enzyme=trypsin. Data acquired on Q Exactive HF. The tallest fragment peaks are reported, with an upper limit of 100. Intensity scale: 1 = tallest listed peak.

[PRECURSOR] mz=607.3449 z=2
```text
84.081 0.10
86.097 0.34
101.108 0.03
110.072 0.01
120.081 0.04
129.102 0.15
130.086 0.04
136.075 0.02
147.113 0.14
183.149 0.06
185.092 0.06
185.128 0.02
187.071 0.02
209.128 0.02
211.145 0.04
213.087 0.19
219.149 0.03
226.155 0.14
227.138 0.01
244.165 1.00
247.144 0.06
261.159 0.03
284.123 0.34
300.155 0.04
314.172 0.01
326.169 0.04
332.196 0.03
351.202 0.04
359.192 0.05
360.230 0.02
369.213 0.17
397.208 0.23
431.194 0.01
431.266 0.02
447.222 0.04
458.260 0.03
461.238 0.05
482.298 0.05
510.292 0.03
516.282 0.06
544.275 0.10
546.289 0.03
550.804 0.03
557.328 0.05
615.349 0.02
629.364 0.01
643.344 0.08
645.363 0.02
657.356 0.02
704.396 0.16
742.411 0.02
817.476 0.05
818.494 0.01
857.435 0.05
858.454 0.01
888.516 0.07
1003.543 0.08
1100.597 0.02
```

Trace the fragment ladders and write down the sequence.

Precursor (2+) at m/z 607.3449: neutral mass 1212.675 Da.

y-ion ladder, read starting at the C-terminus, from H2O plus a proton (19.018):
y1 147.113: +128.095 = K
y2 244.165: +97.052 = P
y3 359.192: +115.027 = D
y4 458.260: +99.068 = V
y5 557.328: +99.068 = V
y6 704.396: +147.068 = F
y7 817.476: +113.080 = L/I
y8 888.516: +71.040 = A
y9 1003.543: +115.027 = D
y10 1100.597: +97.054 = P
Interval from the last y ion to the full peptide (MH+): 113.09 = L/I

Starting from a proton (1.007), the b series reads from the N-terminus:
b2 211.145: +210.138 = a gap consistent with L/I + P
b3 326.169: +115.024 = D
b4 397.208: +71.039 = A
b5 510.292: +113.084 = L/I
b6 657.356: +147.064 = F

matched_peptide = IPDAIFVVDPK; calculated_mass = 1212.675 Da. Note that the steps do not separate L from I.

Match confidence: 99%
Ions assigned: [(147.11, "y1"), (244.17, "y2"), (359.19, "y3"), (458.26, "y4"), (557.33, "y5"), (704.40, "y6"), (817.48, "y7"), (888.52, "y8"), (1003.54, "y9"), (1100.60, "y10"), (550.80, "y10 2+"), (211.15, "b2"), (326.17, "b3"), (397.21, "b4"), (510.29, "b5"), (657.36, "b6"), (129.10, "y1-H2O"), (130.09, "y1-NH3"), (226.16, "y2-H2O"), (227.14, "y2-NH3"), (183.15, "a2"), (369.21, "a4"), (482.30, "a5"), (629.36, "a6"), (185.09, "int. PD-CO"), (185.13, "int. AI"), (187.07, "int. DA"), (213.09, "int. PD"), (219.15, "int. FV-CO"), (247.14, "int. FV"), (261.16, "int. IF"), (284.12, "int. PDA"), (300.16, "int. DAI"), (314.17, "int. VVD"), (332.20, "int. AIF"), (360.23, "int. IFV"), (431.27, "int. AIFV"), (447.22, "int. DAIF"), (461.24, "int. FVVD"), (544.28, "int. PDAIF"), (643.34, "int. PDAIFV"), (84.08, "Imm-K-NH3"), (86.10, "Imm-L/I"), (101.11, "Imm-K"), (120.08, "Imm-F")]